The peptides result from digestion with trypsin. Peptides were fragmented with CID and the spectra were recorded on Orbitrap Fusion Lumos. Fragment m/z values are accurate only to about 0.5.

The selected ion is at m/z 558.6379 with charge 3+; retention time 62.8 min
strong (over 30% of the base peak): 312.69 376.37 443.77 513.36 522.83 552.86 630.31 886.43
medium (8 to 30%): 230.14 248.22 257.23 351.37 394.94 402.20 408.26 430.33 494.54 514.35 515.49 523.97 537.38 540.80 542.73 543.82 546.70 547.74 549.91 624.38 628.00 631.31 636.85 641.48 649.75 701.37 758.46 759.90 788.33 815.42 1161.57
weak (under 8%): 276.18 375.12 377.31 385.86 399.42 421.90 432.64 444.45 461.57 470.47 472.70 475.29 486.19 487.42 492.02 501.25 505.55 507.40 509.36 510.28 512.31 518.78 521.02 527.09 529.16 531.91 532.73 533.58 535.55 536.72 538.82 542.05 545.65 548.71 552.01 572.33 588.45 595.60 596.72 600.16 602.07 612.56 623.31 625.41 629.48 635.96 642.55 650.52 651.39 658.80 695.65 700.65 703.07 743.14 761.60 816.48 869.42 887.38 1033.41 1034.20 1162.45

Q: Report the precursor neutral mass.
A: That works out to 1672.892 Da: (m/z − 1.00728) × 3.

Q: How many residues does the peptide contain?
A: 11 amino acid residues.

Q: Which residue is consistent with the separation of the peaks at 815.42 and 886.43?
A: The peaks are 71.01 apart, matching alanine (A) with residue mass 71.04.

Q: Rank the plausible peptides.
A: [TMT6plex]-GDIDANAFQHK[TMT6plex]
Confidence in the match: very strong

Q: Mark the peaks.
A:
- 376.37: y1
- 513.36: y2
- 257.23: y2^2
- 641.48: y3
- 394.94: y4^2
- 430.33: y5^2
- 522.83: y7^2
- 636.85: y9^2
- 402.20: b2
- 630.31: b4
- 701.37: b5
- 351.37: b5^2
- 815.42: b6
- 408.26: b6^2
- 886.43: b7
- 443.77: b7^2
- 1161.57: b9
- 649.75: b10^2
- 624.38: y3-17
- 628.00: y9-18^2
- 552.86: precursor-18^3
- 377.31: y1 isotope
- 514.35: y2 isotope
- 625.41: y3-17 isotope
- 631.31: b4 isotope
- 642.55: y3 isotope
- 816.48: b6 isotope
- 887.38: b7 isotope
- 1162.45: b9 isotope

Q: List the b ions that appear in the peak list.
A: b2, b4, b5, b6, b7, b9 and b10.

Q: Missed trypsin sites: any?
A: Missed sites: 0.